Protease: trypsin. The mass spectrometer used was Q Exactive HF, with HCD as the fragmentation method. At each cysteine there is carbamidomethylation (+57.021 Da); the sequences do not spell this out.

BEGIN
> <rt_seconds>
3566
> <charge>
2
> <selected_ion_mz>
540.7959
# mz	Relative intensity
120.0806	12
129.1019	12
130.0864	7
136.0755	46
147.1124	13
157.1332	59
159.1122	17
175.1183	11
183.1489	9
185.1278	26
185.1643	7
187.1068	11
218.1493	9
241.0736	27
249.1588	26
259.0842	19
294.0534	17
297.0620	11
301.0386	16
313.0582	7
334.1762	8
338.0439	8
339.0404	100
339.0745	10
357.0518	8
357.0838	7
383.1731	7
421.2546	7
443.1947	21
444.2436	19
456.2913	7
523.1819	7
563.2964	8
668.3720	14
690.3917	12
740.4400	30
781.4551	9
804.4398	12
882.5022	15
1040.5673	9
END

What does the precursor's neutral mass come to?
1079.577 Da, where the mass equals 2 times (m/z − 1.00728).

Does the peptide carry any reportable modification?
Yes. On the peptide: oxidation on M8.

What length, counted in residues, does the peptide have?
Number of residues: 9.

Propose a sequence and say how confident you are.
1. LYGAILQM(+15.99)R (very strong, 99%)

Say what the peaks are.
136.08: imm. Y, 740.44: y7-CH4SO, 249.16: a2, 804.44: y7, 175.12: y1, 563.30: y4, 334.18: b3

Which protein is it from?
Choline kinase alpha (CHKA, P35790), residues 147 to 155.

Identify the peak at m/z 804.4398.
Assignment for m/z 804.4398: y7, i.e. the last 7 residues (GAILQMR), charge 1+.

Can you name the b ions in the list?
b3.